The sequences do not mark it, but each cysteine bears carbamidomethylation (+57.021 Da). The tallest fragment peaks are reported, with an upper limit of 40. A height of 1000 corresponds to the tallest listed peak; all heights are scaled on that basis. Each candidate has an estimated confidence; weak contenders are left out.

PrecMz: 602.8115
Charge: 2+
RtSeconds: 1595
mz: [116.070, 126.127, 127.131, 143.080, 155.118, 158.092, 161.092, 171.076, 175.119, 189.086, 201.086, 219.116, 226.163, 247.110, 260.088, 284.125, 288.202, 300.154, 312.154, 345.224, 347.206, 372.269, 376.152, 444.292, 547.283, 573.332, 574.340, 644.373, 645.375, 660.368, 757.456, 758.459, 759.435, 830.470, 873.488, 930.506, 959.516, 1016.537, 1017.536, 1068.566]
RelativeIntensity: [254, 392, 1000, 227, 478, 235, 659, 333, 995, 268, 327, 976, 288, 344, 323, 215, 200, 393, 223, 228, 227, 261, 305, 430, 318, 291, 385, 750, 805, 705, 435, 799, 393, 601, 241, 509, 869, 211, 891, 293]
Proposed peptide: TSSGDLAEVAVR (near certain)
Mods: none; Calculated monoisotopic mass: 1203.6095 Da; Mass error: -0.9 ppm; Intensity explained: 31%; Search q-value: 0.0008; Species: Actinosynnema pretiosum; Precursor neutral mass: 1203.608 Da; Stretches of unproven order: T1-S2, S3-D5, A10-V11
Peak annotations: 175.119 -> y1, 644.373 -> y6, 161.092 -> a2, 757.456 -> y7, 444.292 -> y4, 300.154 -> internal DLA, 171.076 -> b2-H2O, 260.088 -> internal SGD, 573.332 -> y5, 189.086 -> b2, 158.092 -> y1-NH3, 345.224 -> y3, 1016.537 -> y10

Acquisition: Sample: Actinosynnema pretiosum. Sample conditions: strain: ATCC 31280; material: mycelium cell lysate; genotype: wild type; extract: photoaffinity probe pull-down, streptavidin enrichment; tmt mix: dead-YNE control probe (126) and QG-YNE AP-3 probe (127). The proteins were cleaved with trypsin. The spectra come from Orbitrap Fusion Lumos, and fragmentation was by HCD.